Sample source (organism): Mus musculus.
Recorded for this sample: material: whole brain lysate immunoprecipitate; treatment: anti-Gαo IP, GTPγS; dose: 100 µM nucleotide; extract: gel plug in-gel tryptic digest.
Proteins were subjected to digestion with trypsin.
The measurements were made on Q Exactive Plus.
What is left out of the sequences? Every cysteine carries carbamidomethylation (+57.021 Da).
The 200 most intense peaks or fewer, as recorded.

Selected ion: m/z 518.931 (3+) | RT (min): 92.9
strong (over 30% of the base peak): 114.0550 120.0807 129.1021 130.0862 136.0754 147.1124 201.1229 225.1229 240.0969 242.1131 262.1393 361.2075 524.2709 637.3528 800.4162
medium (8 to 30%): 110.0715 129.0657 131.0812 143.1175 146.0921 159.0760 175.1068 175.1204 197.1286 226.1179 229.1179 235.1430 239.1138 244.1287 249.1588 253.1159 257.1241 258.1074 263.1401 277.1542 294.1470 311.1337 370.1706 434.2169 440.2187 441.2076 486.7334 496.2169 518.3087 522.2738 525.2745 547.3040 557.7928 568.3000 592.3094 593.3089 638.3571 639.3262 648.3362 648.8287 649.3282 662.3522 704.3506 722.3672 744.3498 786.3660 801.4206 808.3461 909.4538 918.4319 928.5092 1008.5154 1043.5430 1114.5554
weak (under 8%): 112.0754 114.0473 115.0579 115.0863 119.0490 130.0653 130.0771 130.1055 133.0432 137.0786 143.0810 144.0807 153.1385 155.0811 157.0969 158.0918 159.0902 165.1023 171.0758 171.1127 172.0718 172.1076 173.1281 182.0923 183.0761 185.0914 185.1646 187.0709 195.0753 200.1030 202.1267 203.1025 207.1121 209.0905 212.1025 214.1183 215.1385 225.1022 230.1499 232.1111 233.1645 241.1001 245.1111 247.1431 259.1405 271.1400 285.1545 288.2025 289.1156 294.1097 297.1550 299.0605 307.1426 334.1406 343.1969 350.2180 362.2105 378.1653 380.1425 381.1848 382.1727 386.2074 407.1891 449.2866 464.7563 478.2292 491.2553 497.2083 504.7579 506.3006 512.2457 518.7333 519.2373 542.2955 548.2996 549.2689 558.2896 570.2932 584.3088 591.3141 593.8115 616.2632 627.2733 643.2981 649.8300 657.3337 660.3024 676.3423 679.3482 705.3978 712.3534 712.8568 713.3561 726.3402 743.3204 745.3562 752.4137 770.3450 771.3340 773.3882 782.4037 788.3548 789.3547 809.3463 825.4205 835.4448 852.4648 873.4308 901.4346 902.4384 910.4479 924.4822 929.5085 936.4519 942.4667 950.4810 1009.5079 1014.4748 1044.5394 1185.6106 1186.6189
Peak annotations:
y1 +K 147.1124
y2 +D 262.1393
y3 +V 361.2075
y4 +Y 524.2709
y5 +L 637.3528
y6 +Y 800.4162
y7 +K 928.5092
y7++ 464.7563
y8 +D 1043.5430
y8++ 522.2738
y9++ +A 557.7928
y10 +A 1185.6106
y11++ +Q 657.3337
b1 +[+42.0106]-A 114.0550
b2 +Q 242.1131
b3 +Q 370.1706
b4 +A 441.2076
b5 +A 512.2457
b6 +D 627.2733
b8 +KY 918.4319
y1-H2O 129.1021
y1-NH3 130.0862
y2-H2O 244.1287
y2-NH3 245.1111
y3-H2O 343.1969
y6-H2O 782.4037
y10-H2O++ 584.3088
y11-H2O++ 648.3362
y11-NH3++ 648.8287
y12-H2O++ 712.3534
y12-NH3++ 712.8568
b9-NH3 1014.4748
a2 214.1183
int. AA-CO 115.0863
int. AA 143.0810
int. AD-CO 159.0760
int. QA-CO 172.1076
int. AD 187.0709
int. QA 200.1030
int. YV-CO 235.1430
int. YL-CO 249.1588
int. QQ 257.1241
int. AAD 258.1074
int. YV 263.1401
int. QAA 271.1400
int. YL 277.1542
int. YVD 378.1653
int. DKY 407.1891
int. YLY 440.2187
int. ADKY 478.2292
immonium Y 136.0754
b1 isotope 115.0579
immonium Y isotope 137.0786
y3 isotope 362.2105
y4 isotope 525.2745
y9++ isotope 558.2896
y5 isotope 638.3571
y11-NH3++ isotope 649.3282
y11-NH3++ 2nd isotope 649.8300
y12-NH3++ isotope 713.3561
y6 isotope 801.4206
y7 isotope 929.5085
y8 isotope 1044.5394
y10 isotope 1186.6189
Putative peptide: [+42.0106]-AQQAADKYLYVDK
P(correct): 99%
Modifications: acetylation on the N-terminus
Chemical formula: C70H107N17O23
Monoisotopic mass: 1553.7726 Da
Share of listed intensity explained: 54%
Cleavages seen: 12 of 12
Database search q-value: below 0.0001
From protein: Myosin-9 (Myh9, Q8VDD5)
Organism: Mus musculus
Residues whose order the peaks leave open: none